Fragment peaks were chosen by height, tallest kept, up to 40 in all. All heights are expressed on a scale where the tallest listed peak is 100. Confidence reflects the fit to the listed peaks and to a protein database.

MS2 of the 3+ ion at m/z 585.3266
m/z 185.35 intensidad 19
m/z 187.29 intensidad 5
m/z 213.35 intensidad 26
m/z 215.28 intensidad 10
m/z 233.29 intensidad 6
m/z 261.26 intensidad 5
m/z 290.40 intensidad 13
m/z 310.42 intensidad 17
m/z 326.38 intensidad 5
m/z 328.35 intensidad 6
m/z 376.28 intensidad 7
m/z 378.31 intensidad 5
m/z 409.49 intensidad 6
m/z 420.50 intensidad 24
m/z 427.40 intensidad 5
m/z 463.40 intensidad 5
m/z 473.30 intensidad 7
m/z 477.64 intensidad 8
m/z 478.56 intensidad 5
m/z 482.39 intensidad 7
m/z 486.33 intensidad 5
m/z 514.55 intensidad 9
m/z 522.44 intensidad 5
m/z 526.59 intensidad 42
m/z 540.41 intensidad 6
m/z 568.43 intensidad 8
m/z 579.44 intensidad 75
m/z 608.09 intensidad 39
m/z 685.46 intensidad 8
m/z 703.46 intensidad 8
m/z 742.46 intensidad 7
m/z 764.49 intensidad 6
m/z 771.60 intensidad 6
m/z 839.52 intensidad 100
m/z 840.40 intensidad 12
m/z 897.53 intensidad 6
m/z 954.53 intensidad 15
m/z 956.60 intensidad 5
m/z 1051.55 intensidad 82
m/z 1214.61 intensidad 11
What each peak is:
ion	m/z
a2	185.35
y3^2+ or b2	213.35
y5^2+	290.40
b3	326.38
y7^2+	420.50
b4	427.40
y4	482.39
b5-H2O	522.44
y9^2+	526.59
b5	540.41
y10^2+	608.09
b6-H2O	685.46
b6	703.46
y6	742.46
y13^2+	771.60
y7	839.52
y7 13C	840.40
b8-H2O	897.53
y8	954.53
y9	1051.55
y10	1214.61
Proposed sequence: VLLTLYPDPYPGHLR, 99%
Mods: none | Monoisotopic mass: 1752.9563 Da | Precursor error: +1.0 ppm | Cleavages seen: 10 of 14 | Precursor neutral mass: 1752.958 Da

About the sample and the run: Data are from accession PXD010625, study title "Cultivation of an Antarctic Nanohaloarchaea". Recorded for this sample: run type: fraction series; organism: Candidatus Nanohaloarchaeum antarcticus with Halorubrum lacusprofundi (enrichment co-culture); material: cells (whole cell protein extract); extract: SDS-PAGE gel slice, in-gel trypsin digest; fraction: gel slice below 52 kDa. Digested with trypsin. Instrument used: Orbitrap Fusion Lumos. Expect fragment mass errors of up to 0.5 m/z.